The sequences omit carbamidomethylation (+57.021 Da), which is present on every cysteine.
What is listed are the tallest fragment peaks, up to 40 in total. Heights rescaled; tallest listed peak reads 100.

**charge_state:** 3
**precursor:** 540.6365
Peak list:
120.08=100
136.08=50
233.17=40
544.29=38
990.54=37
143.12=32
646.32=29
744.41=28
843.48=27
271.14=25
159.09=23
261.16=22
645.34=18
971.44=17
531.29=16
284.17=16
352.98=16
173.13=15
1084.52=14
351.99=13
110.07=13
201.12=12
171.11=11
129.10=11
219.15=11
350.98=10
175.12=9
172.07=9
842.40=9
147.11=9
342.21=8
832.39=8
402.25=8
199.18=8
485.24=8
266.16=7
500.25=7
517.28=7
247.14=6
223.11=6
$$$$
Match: LFVGNVFVVTPYHK
Estimated confidence: 99%
PTMs: none
Monoisotopic mass: 1618.8871 Da
Error: +0.3 ppm
Matched intensity: 69%
Backbone bonds with an ion: 9 of 13
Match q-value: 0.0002
Protein: Adenylosuccinate synthetase (Tb11.02.1120, Q386E7)
Position in protein: 163-176
Precursor neutral mass: 1618.888 Da
Residues whose order the peaks leave open: L1-F2, V3-N5, P11-Y12
Peak annotations: 147.11 -> y1, 284.17 -> y2, 544.29 -> y4, 645.34 -> y5, 744.41 -> y6, 843.48 -> y7, 990.54 -> y8, 261.16 -> b2, 531.29 -> b5, 129.10 -> y1-18, 266.16 -> y2-18, 342.21 -> b3-18, 233.17 -> a2, 172.07 -> internal GN, 173.13 -> internal VT-28, 201.12 -> internal VT, 219.15 -> internal FV-28, 247.14 -> internal FV, 271.14 -> internal VGN, 110.07 -> Imm-H, 120.08 -> Imm-F, 136.08 -> Imm-Y

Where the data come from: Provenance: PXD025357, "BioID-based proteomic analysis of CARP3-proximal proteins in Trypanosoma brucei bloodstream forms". The specimen is from Trypanosoma brucei. Sample details: material: cells; time: bloodstream form. The proteins underwent trypsin digestion. Run on Q Exactive. Peaks come from MaxQuant's processed lists, in which most multiply charged fragments are given as 1+.